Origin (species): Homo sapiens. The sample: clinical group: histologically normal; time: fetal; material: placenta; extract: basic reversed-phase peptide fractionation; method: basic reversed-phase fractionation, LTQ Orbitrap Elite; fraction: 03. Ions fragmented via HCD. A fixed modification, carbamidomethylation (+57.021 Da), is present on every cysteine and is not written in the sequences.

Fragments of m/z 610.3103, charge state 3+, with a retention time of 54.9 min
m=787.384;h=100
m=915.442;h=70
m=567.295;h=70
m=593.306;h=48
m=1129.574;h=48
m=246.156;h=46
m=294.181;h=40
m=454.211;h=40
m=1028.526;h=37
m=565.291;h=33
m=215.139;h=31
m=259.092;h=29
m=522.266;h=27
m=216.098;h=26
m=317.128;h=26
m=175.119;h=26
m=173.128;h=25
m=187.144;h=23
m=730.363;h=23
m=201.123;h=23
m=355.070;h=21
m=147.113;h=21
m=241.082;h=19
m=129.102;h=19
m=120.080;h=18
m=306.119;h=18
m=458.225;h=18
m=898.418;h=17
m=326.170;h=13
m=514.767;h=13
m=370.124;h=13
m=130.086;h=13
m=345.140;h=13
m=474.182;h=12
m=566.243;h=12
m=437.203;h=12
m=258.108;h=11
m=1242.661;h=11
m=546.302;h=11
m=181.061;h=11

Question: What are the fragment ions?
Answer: 120.08: Imm-F | 173.13: a(2) | 175.12: y(1) | 187.14: int IT-CO | 201.12: b(2) | 215.14: int IT | 216.10: int SQ | 241.08: int EE-H2O | 246.16: y(2) | 258.11: int QE | 259.09: int EE | 345.14: int SQE | 458.23: b(4) | 474.18: int SQEE | 514.77: y(9)++ | 522.27: y(4) | 565.29: y(10)++ | 593.31: y(5) | 730.36: y(6) | 787.38: y(7) | 898.42: y(8)-NH3 | 915.44: y(8) | 1028.53: y(9) | 1129.57: y(10) | 1242.66: y(11)

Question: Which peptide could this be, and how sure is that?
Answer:
* LSQEEITLQGHAFEAR 99%

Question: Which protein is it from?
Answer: Methylcrotonoyl-CoA carboxylase subunit alpha, mitochondrial (MCCC1, Q96RQ3), residues 370 to 385.

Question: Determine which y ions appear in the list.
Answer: y1, y2, y4, y5, y6, y7, y8, y9, y10 and y11.

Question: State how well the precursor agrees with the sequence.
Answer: The calculated m/z equals 610.3111; accordingly, the error equals -1.3 ppm.